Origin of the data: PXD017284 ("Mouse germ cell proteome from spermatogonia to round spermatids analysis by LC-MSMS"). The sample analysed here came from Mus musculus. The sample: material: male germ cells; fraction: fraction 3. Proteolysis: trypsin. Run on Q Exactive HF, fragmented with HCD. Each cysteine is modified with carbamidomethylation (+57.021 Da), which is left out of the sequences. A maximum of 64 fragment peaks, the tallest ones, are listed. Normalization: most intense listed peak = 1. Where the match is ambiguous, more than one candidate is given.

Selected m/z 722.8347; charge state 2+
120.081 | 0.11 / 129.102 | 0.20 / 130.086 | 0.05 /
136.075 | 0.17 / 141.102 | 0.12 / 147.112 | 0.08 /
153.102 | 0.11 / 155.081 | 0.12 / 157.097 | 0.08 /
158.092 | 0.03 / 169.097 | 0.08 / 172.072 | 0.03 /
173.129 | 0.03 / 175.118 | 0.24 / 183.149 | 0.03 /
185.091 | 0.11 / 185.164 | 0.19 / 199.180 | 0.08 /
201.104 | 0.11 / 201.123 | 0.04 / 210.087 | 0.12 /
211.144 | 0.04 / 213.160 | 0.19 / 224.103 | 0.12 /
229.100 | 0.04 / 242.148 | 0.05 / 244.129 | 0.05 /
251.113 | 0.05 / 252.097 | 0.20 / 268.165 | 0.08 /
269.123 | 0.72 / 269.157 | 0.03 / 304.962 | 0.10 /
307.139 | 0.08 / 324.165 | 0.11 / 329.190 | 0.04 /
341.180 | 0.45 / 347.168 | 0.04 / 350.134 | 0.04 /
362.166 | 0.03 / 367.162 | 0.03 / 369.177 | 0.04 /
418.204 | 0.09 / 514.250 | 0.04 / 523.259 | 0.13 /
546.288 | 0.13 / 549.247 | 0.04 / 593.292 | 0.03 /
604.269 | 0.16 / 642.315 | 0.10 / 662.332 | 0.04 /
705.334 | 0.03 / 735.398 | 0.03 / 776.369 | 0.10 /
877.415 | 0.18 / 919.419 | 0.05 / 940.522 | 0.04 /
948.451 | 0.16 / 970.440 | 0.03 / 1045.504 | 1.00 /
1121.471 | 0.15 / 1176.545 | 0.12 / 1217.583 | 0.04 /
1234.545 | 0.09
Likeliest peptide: NGPMPATNLMAGDR - 99%
Modified residues: none
Chemical formula: C58H97N19O20S2
Theoretical neutral mass: 1443.6599 Da
Precursor error: -3.5 ppm
Explained intensity: 49%
Protein: DNA replication ATP-dependent helicase/nuclease DNA2 (Dna2, Q6ZQJ5)
Residues: 505-518
Neutral mass: 1443.655 Da
Order not shown by the fragments: N1-G2, G12-D13
Explained peaks: 141.102: internal PA-CO, 155.081: internal GP, 158.092: y1-NH3, 169.097: internal PA, 172.072: b2, 175.118: y1, 201.104: internal PM-CO, 229.100: internal PM, 251.113: b3-H2O, 252.097: b3-NH3, 269.123: b3, 347.168: y3, 418.204: y4, 514.250: y10-H2O²⁺, 523.259: y10²⁺, 549.247: y5, 662.332: y6, 776.369: y7, 877.415: y8, 948.451: y9, 1045.504: y10, 1176.545: y11